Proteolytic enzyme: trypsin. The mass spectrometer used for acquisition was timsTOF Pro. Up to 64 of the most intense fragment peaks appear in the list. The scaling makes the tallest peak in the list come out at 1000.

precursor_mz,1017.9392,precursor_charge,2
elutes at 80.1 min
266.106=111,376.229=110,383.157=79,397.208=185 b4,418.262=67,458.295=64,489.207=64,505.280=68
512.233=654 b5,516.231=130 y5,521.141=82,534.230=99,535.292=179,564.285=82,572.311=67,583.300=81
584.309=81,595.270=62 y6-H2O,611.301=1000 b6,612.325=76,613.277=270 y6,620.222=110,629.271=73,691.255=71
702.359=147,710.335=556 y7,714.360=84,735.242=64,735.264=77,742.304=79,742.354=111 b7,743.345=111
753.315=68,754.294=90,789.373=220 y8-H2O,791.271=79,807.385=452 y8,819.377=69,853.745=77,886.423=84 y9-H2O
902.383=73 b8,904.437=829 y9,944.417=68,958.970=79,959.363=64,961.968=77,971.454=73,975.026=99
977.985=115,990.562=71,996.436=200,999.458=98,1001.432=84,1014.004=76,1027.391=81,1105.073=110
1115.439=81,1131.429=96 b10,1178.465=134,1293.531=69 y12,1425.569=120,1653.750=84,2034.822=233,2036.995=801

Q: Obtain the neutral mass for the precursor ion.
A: The expression (m/z − 1.00728) × 2 evaluates to 2033.864 Da.

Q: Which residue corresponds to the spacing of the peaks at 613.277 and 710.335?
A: Spacing 97.058 -> proline (P), residue mass 97.053.

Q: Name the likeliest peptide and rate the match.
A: [-17.0265]-QSVVDVMC[+57.0215]NDPPPPPTDSP
Confidence in the match: 99%